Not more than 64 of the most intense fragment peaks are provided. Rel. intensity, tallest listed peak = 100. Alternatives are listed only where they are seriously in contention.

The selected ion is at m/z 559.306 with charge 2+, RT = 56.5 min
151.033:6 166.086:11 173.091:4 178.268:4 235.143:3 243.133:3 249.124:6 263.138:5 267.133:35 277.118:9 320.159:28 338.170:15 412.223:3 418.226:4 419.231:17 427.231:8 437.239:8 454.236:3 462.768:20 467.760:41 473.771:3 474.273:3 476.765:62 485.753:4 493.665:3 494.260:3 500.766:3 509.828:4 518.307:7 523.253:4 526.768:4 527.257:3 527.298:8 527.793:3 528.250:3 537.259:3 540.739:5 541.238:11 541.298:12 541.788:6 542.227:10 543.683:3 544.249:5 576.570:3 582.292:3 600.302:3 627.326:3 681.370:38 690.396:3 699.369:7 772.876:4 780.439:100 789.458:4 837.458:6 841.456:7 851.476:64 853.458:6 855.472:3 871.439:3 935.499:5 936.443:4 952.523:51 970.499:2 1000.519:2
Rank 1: VYRVYVATF, 99%
Molecular formula: C55H80N12O13
Calculated mass: 1116.5968 Da
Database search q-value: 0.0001
Protein: Ectonucleoside triphosphate diphosphohydrolase 4 (ENTPD4, Q9Y227)
Protein positions: 317-325
Taxon: Homo sapiens
Order not shown by the fragments: V1-Y2
Annotated peaks: 166.086 y1; 267.133 y2; 338.170 y3; 437.239 y4; 600.302 y5; 699.369 y6; 855.472 y7; 263.138 b2; 518.307 b4; 681.370 b5; 780.439 b6; 851.476 b7; 952.523 b8; 476.765 b8²⁺; 249.124 y2-H2O; 320.159 y3-H2O; 419.231 y4-H2O; 582.292 y5-H2O; 837.458 y7-H2O; 1000.519 y8-H2O; 500.766 y8-H2O²⁺; 935.499 b8-NH3; 467.760 b8-H2O²⁺; 235.143 a2; 173.091 internal AT

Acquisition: The sample derives from Homo sapiens. The sample: extract: HLA ligand immunoaffinity purification; method: Orbitrap Fusion Lumos DDA. The spectra come from peptides that were not subjected to protease digestion. For these spectra the fragmentation method was CID.